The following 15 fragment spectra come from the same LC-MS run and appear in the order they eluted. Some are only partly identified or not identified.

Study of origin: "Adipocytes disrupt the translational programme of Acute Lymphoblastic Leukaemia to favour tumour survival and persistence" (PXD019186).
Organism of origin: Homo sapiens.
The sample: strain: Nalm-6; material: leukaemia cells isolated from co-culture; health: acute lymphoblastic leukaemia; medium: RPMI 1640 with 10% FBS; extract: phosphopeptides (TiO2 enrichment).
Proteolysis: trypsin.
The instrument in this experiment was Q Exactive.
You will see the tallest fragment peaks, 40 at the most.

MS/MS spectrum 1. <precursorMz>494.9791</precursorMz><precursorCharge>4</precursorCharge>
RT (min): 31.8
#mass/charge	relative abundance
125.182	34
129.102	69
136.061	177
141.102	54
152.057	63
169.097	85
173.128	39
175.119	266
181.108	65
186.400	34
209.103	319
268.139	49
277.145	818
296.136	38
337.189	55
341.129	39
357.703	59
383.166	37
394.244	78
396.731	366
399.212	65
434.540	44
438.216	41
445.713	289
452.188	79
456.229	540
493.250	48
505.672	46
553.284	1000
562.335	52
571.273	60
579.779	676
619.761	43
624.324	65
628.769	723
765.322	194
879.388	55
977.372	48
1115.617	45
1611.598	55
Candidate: HASSS(+79.97)PESPKPAPAPGSHR (confidence 70%) or HASSSPES(+79.97)PKPAPAPGSHR (confidence 25%)
The peaks do not settle the modification site.
Source protein: Serine/arginine repetitive matrix protein 2 (SRRM2, Q9UQ35)
Organism: Homo sapiens
Precursor neutral mass: 1975.887 Da
What each peak is (best match):
  141.10 int PA-CO
  169.10 int PA
  175.12 y1
  181.11 a2
  209.10 b2
  268.14 a3
  277.15 y5++
  296.14 b3
  337.19 int PAPA
  383.17 b4
  394.24 int PKPA
  399.21 y3
  438.22 y4-H2O
  452.19 b5-H3PO4
  456.23 y4
  553.28 y5
  562.34 int PKPAPA
  579.78 b12-H3PO4++
  619.76 b12-H2O++
  624.32 y6
  628.77 b12++
  765.32 b8-H3PO4

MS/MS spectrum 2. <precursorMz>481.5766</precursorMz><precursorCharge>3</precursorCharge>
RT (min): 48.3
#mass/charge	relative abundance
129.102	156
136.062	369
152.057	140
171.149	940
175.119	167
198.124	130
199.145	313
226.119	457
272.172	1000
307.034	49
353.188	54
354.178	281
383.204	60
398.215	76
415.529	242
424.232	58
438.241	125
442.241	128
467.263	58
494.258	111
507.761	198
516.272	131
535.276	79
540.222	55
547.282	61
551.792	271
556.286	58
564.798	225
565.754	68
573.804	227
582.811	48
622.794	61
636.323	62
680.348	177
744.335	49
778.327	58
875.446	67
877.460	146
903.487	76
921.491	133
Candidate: VVPQQITHTS(+79.97)PR (confidence 85%) or VVPQQITHT(+79.97)SPR (confidence 10%)
The peaks do not settle the modification site.
Backbone bonds with an ion: 5 of 11
Source protein: Histone deacetylase complex subunit SAP130 (SAP130, Q9H0E3)
Organism: Homo sapiens
Precursor neutral mass: 1441.708 Da
Order taken from the database: P3-I6, T7-H8, T9-S10
What each peak is (best match):
  171.15 a2
  175.12 y1
  198.12 int PQ-CO
  199.15 b2
  226.12 int PQ
  272.17 y2
  354.18 int PQQ
  415.53 y10+++
  442.24 y4-H3PO4
  467.26 int PQQI
  540.22 y4
  565.75 y9-NH3++
  573.80 y10-H3PO4++
  622.79 y10++
  680.35 y6-H3PO4
  778.33 y6
  921.49 y8-H3PO4

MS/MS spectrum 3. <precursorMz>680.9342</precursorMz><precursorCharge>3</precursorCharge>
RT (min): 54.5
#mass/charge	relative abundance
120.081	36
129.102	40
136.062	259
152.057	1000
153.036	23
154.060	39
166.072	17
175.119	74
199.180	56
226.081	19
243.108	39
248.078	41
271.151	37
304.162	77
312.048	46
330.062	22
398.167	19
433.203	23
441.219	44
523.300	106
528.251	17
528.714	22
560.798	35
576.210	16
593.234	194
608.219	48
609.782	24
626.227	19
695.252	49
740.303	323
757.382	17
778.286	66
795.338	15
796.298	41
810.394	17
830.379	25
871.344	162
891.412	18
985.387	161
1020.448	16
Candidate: RNS(+79.97)TSSTNQNMFC(+57.02)EER (confidence 80%) or RNST(+79.97)SSTNQNMFC(+57.02)EER (confidence 15%)
The peaks do not settle the modification site.
Source protein: GATOR1 complex protein DEPDC5 (DEPDC5, O75140)
Organism: Homo sapiens
Precursor neutral mass: 2039.781 Da
What each peak is (best match):
  120.08 imm. F
  175.12 y1
  243.11 int NQ
  271.15 b2
  304.16 y2
  433.20 y3
  441.22 b4-H3PO4
  528.25 b5-H3PO4
  528.71 b9++
  576.21 y4-NH3
  593.23 y4
  608.22 b5-H2O
  626.23 b5
  695.25 b6-H2O
  740.30 y5
  796.30 b7-H2O
  830.38 b8-H3PO4
  871.34 y6
  985.39 y7

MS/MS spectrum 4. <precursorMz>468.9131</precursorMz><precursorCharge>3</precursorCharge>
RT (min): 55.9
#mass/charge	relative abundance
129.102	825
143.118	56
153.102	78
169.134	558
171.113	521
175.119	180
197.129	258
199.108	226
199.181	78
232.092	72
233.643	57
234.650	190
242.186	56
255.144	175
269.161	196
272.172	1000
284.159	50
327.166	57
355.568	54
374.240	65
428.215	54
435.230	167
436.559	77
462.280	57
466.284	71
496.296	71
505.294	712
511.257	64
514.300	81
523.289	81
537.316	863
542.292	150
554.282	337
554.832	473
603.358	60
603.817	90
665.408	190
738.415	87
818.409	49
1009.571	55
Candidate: TPVSGSLKS(+79.97)PVPR (confidence 99%)
Backbone bonds with an ion: 6 of 12
Source protein: THO complex subunit 2 (THOC2, Q8NI27)
Organism: Homo sapiens
Precursor neutral mass: 1403.717 Da
Order taken from the database: S4-S9, P10-V11
What each peak is:
  169.13 int PV-CO
  171.11 a2
  175.12 y1
  197.13 int PV
  199.11 b2
  232.09 int SGS
  234.65 y4++
  242.19 int LK
  255.14 y2-NH3
  269.16 y5-H3PO4++
  272.17 y2
  284.16 int PVS
  428.22 int PVSGS
  435.23 y12+++
  505.29 y10-H3PO4++
  537.32 y5-H3PO4
  554.28 y10++
  554.83 y11-H3PO4++
  603.36 y12-H3PO4++
  603.82 y11++
  665.41 y6-H3PO4
  1009.57 y10-H3PO4

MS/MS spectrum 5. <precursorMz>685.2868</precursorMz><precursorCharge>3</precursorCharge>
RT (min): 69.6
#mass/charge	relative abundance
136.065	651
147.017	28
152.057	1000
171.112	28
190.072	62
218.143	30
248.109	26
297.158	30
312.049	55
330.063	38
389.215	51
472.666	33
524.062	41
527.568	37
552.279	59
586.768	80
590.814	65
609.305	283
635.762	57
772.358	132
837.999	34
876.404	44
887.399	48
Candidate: IGGDAGTS(+79.97)LNSNDYGYGGQK (confidence 40%) or IGGDAGTSLNS(+79.97)NDYGYGGQK (confidence 30%) or IGGDAGT(+79.97)SLNSNDYGYGGQK (confidence 20%)
The peaks do not settle the modification site.
Source protein: Far upstream element-binding protein 1 (FUBP1, Q96AE4)
Organism: Homo sapiens
Precursor neutral mass: 2052.839 Da
What each peak is (best match):
  171.11 b2
  389.22 y4
  552.28 y5
  609.31 y6
  772.36 y7
  887.40 y8

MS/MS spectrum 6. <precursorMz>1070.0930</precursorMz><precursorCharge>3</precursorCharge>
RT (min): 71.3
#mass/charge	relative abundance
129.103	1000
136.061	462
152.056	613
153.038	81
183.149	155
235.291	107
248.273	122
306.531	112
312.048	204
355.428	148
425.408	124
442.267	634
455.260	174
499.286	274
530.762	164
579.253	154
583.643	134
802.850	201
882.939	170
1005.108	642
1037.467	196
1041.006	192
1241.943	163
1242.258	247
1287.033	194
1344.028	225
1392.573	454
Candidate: KVVDYS(+79.97)QFQESDDADEDYGRDS(+79.97)GPPTK (confidence 20%) or KVVDYSQFQES(+79.97)DDADEDYGRDS(+79.97)GPPTK (confidence 15%) or KVVDY(+79.97)SQFQESDDADEDYGRDS(+79.97)GPPTK (confidence 10%)
The peaks do not settle the modification site.
Precursor neutral mass: 3207.257 Da
What each peak is (best match):
  129.10 y1-H2O
  442.27 b4
  499.29 y5
  579.25 y10++
  802.85 y15-H3PO4++

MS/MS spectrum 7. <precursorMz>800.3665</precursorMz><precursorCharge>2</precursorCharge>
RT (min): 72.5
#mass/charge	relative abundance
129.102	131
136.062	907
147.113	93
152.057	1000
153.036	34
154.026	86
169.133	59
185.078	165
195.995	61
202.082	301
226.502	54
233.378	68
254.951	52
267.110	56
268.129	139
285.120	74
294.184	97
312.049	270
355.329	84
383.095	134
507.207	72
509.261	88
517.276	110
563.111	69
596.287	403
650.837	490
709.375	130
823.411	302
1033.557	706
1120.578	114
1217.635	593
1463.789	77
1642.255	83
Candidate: SNT(+79.97)PSPLNLSSTSSK (confidence 99%)
Backbone bonds with an ion: 9 of 14
Source protein: Zinc finger E-box-binding homeobox 2 (ZEB2, O60315)
Organism: Homo sapiens
Precursor neutral mass: 1598.718 Da
Order taken from the database: S1-N2, P6-L7, S11-S14
What each peak is:
  129.10 y1-H2O
  147.11 y1
  202.08 b2
  285.12 b3-H3PO4
  383.10 b3
  509.26 y5
  517.28 y10++
  596.29 y6
  650.84 y13-H3PO4++
  709.38 y7
  823.41 y8
  1033.56 y10
  1120.58 y11
  1217.64 y12

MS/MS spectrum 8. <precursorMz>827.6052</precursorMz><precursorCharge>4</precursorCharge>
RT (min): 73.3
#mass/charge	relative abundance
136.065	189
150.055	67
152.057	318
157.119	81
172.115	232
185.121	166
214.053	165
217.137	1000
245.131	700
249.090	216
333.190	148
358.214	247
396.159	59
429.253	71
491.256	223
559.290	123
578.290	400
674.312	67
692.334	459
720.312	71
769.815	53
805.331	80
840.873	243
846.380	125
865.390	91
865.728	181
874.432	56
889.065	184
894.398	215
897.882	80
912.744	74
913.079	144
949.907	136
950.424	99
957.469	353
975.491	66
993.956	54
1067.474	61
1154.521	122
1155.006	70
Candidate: MLLAAGSAASGNNHRDDDTAS(+79.97)VTS(+79.97)LNSSATGR (confidence 25%) or MLLAAGS(+79.97)AASGNNHRDDDTASVTS(+79.97)LNSSATGR (confidence 10%) or MLLAAGSAAS(+79.97)GNNHRDDDTASVTS(+79.97)LNSSATGR (confidence 10%) or MLLAAGSAASGNNHRDDDTASVT(+79.97)S(+79.97)LNSSATGR (confidence 10%)
The peaks do not settle the modification site.
Precursor neutral mass: 3306.392 Da
What each peak is (best match):
  217.14 a2
  245.13 b2
  333.19 y3
  358.21 b3
  429.25 b4
  491.26 y5
  578.29 y6
  674.31 y7-H2O
  692.33 y7
  874.43 y9-H3PO4
  975.49 y10-H3PO4
  1154.52 y11-H2O

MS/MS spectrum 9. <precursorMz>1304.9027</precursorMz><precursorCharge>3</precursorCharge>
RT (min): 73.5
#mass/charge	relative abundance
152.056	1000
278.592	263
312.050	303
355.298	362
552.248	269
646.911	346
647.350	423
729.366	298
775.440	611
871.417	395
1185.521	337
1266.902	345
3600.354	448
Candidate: EGETQGVAFEHESPADFQNSQS(+79.97)PVQDQDKSQLSGR (confidence 25%) or EGETQGVAFEHES(+79.97)PADFQNSQSPVQDQDKSQLSGR (confidence 20%) or EGETQGVAFEHESPADFQNS(+79.97)QSPVQDQDKSQLSGR (confidence 10%)
The peaks do not settle the modification site.
Precursor neutral mass: 3911.686 Da
What each peak is (best match):
  647.35 y6
  729.37 y13++
  775.44 y7
  871.42 y16-H3PO4++
  1185.52 b11

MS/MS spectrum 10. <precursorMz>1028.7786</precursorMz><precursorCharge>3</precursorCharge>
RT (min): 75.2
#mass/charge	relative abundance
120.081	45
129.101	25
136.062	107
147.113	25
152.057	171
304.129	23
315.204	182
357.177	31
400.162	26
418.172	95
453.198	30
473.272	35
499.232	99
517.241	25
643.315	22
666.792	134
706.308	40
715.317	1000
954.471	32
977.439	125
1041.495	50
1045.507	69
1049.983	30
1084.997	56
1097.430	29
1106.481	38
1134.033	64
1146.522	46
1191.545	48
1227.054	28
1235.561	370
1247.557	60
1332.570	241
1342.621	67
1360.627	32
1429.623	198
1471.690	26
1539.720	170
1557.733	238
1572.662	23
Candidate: S(+79.97)SFNVSDVARPEAAGSPPEEGGC(+57.02)TEGTPAK (confidence 45%) or SS(+79.97)FNVSDVARPEAAGSPPEEGGC(+57.02)TEGTPAK (confidence 40%)
The peaks do not settle the modification site.
Source protein: Rho GTPase-activating protein 45 (ARHGAP45, Q92619)
Organism: Homo sapiens
Precursor neutral mass: 3083.314 Da
What each peak is (best match):
  120.08 imm. F
  129.10 y1-H2O
  147.11 y1
  304.13 b3-H3PO4
  315.20 y3
  418.17 b4-H3PO4
  453.20 int PPEE
  473.27 y5
  517.24 b5-H3PO4
  666.79 y13++
  706.31 y14-H2O++
  715.32 y14++
  977.44 y10
  1045.51 b10-H3PO4
  1085.00 y22++
  1106.48 y11
  1227.05 y25-NH3++
  1235.56 y25++
  1332.57 y13
  1342.62 b13-H3PO4
  1429.62 y14
  1557.73 b16-H3PO4

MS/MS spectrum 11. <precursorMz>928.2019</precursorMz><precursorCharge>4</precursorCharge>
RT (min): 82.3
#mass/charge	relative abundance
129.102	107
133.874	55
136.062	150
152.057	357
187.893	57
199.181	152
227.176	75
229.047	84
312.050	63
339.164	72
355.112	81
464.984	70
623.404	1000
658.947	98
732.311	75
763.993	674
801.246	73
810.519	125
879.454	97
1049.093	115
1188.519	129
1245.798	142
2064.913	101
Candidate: ILS(+79.97)SM(+15.99)GNDDKSSIAGS(+79.97)EDAEPLAPPIKPIKPVTR (confidence 10%) or ILSS(+79.97)M(+15.99)GNDDKSSIAGS(+79.97)EDAEPLAPPIKPIKPVTR (confidence 10%) or ILSSM(+15.99)GNDDKSS(+79.97)IAGS(+79.97)EDAEPLAPPIKPIKPVTR (confidence 10%) or ILSSM(+15.99)GNDDKS(+79.97)SIAGS(+79.97)EDAEPLAPPIKPIKPVTR (confidence 10%)
The peaks do not settle the modification site.
Precursor neutral mass: 3708.778 Da
What each peak is (best match):
  199.18 a2
  227.18 b2
  623.40 y11++
  763.99 y14++
  810.52 y7
  1049.09 y20-H3PO4++
  1245.80 y11

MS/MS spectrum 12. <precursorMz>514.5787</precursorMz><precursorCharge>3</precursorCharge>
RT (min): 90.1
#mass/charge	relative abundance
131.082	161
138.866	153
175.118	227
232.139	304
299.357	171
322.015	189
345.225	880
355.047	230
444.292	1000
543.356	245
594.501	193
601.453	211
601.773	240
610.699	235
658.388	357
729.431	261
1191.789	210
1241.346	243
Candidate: S(+79.97)ASTDLGTADVVLGR (confidence 40%) or SAS(+79.97)TDLGTADVVLGR (confidence 35%) or SAST(+79.97)DLGTADVVLGR (confidence 15%)
The peaks do not settle the modification site.
Source protein: R3H domain-containing protein 2 (R3HDM2, Q9Y2K5)
Organism: Homo sapiens
Precursor neutral mass: 1540.714 Da
What each peak is (best match):
  175.12 y1
  232.14 y2
  345.23 y3
  444.29 y4
  543.36 y5
  658.39 y6
  729.43 y7

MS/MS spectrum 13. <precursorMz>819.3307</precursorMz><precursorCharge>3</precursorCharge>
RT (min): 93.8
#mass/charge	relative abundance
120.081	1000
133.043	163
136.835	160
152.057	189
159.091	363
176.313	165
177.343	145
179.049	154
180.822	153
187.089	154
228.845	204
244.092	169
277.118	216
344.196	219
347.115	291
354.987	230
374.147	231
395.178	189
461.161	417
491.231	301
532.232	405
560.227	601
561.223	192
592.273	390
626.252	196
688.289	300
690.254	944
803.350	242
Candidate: WC(+57.02)NVQSTQDEFEELTM(+15.99)S(+79.97)QK (confidence 90%)
Backbone bonds with an ion: 6 of 18
Source protein: Deoxycytidine kinase (DCK, P27707)
Organism: Homo sapiens
Precursor neutral mass: 2454.970 Da
Order taken from the database: W1-C2, S6-E13, T15-K19
What each peak is:
  120.08 imm. F
  133.04 imm. C(cam)
  159.09 imm. W
  244.09 int QD
  277.12 int EF
  344.20 y3-H3PO4
  347.12 b2
  374.15 int C(+57.02)NV
  461.16 b3
  491.23 y4-H3PO4
  532.23 a4
  560.23 b4
  592.27 y5-H3PO4
  626.25 y5-CH4SO
  688.29 b5
  690.25 y5
  803.35 y6

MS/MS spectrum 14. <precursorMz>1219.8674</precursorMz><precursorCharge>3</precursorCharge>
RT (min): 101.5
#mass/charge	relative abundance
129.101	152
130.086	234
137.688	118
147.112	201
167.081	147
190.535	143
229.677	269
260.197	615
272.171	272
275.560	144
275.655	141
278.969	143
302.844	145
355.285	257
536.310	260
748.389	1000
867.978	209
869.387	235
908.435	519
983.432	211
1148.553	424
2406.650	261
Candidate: no reliable match
Precursor neutral mass: 3656.580 Da

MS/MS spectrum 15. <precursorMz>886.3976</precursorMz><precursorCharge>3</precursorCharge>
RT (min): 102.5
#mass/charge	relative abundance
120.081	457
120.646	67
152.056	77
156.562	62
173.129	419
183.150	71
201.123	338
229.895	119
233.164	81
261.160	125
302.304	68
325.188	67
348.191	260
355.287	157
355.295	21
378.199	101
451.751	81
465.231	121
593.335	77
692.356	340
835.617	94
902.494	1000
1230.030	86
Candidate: SLFLEAAC(+57.02)HDSDS(+79.97)LEPLNLSSGSK (confidence 55%) or SLFLEAAC(+57.02)HDS(+79.97)DSLEPLNLSSGSK (confidence 35%)
The peaks do not settle the modification site.
Source protein: ETS domain-containing protein Elk-3 (ELK3, P41970)
Organism: Homo sapiens
Precursor neutral mass: 2656.171 Da
What each peak is (best match):
  120.08 imm. F
  173.13 a2
  201.12 b2
  233.16 int LF-CO
  261.16 int LF
  325.19 int PLN
  348.19 b3
  378.20 y4
  451.75 y9++
  465.23 y5
  692.36 y7
  902.49 y9